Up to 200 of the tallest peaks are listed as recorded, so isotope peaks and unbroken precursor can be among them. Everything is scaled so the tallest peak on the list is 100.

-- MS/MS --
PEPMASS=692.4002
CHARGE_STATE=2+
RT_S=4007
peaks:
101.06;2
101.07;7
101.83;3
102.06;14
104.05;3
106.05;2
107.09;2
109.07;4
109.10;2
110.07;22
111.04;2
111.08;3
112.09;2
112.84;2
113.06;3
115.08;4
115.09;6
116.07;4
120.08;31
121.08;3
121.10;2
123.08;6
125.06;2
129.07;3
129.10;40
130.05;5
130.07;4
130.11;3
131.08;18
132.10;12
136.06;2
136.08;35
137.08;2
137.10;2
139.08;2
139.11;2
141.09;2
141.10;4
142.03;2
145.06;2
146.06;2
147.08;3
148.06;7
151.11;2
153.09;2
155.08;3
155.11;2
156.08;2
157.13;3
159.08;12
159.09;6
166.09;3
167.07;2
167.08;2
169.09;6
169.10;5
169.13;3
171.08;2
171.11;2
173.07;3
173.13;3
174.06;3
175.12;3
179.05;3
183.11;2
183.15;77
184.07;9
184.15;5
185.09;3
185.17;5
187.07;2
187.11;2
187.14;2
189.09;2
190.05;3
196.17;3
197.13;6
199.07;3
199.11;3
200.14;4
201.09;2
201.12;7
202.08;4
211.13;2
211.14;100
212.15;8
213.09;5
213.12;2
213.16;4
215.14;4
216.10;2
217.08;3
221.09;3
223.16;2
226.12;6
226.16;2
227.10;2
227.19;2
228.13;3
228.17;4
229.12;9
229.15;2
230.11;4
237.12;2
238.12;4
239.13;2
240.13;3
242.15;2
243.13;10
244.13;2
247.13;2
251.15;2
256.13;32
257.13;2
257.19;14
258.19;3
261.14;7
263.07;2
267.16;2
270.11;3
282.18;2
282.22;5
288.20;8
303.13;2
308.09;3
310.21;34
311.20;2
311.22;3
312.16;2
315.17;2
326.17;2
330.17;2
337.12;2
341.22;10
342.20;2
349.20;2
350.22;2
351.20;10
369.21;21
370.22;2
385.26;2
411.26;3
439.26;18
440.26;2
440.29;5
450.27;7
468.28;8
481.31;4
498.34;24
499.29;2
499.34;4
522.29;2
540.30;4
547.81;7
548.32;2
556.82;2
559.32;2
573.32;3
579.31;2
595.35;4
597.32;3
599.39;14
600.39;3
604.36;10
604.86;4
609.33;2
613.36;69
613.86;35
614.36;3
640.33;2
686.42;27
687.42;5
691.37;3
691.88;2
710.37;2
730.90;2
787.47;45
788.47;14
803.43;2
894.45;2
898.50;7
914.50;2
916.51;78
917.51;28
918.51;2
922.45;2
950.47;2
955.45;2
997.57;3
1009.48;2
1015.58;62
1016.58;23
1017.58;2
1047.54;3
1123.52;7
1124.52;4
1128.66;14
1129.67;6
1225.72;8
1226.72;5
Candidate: SAPLVETSTPLRL
Posterior probability: 99%
Molecular formula: C61H106N16O20 | Monoisotopic mass: 1382.7769 Da | Precursor mass error: +6.4 ppm | Explained intensity: 66% | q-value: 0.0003 | From protein: ProSAAS (Pcsk1n, Q9QXV0) | Taxon: Mus musculus | Precursor neutral mass: 1382.786 Da | Stretches of unproven order: S1-A2, P10-L11
Ions assigned: {"102.06": "immonium E", "112.09": "immonium R-NH3", "131.08": "a2+", "132.10": "y1+", "141.10": "int AP-CO", "159.08": "b2+", "169.10": "int AP", "171.08": "int TS-H2O", "171.11": "int TP-CO", "183.15": "int PL-CO", "184.15": "int PL-CO 13C", "185.17": "int LV-CO", "189.09": "int TS", "199.11": "int TP", "201.12": "int VE-CO", "211.14": "int PL", "212.15": "int PL 13C", "213.16": "int LV", "228.13": "a3+", "229.12": "int VE", "238.12": "b3-H2O+", "256.13": "b3+", "257.13": "b3+ 13C", "282.18": "int APL", "288.20": "y2+", "310.21": "int PLV", "311.22": "int PLV 13C", "312.16": "int VET-H2O", "330.17": "int VET", "341.22": "a4+", "342.20": "int LVE", "351.20": "b4-H2O+", "369.21": "b4+", "370.22": "b4+ 13C", "439.26": "int PLVE", "440.26": "int PLVE 13C", "440.29": "a5+", "450.27": "b5-H2O+", "468.28": "b5+", "481.31": "y4-NH3+", "498.34": "y4+", "499.29": "y9-H2O++", "499.34": "y4+ 13C", "540.30": "int PLVET", "579.31": "b6-H2O+", "597.32": "b6+", "599.39": "y5+", "600.39": "y5+ 13C", "604.36": "y11-H2O++", "604.86": "y11-H2O++ 13C", "613.36": "y11++", "613.86": "y11++ 13C", "614.36": "y11++ 13C2", "686.42": "y6+", "687.42": "y6+ 13C", "787.47": "y7+", "788.47": "y7+ 13C", "898.50": "y8-H2O+", "916.51": "y8+", "917.51": "y8+ 13C", "918.51": "y8+ 13C2", "997.57": "y9-H2O+", "1015.58": "y9+", "1016.58": "y9+ 13C", "1017.58": "y9+ 13C2", "1128.66": "y10+", "1129.67": "y10+ 13C", "1225.72": "y11+", "1226.72": "y11+ 13C"}

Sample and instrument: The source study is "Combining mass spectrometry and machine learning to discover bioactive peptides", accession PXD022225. The origin of the sample is Mus musculus. Experimental condition: material: brain; strain: C57BL/KS; genotype: Lepr db/+; health: lean control; time: age 15 weeks. Keep in mind that nobody digested this sample with a protease before measuring it. Ion dissociation was performed by HCD.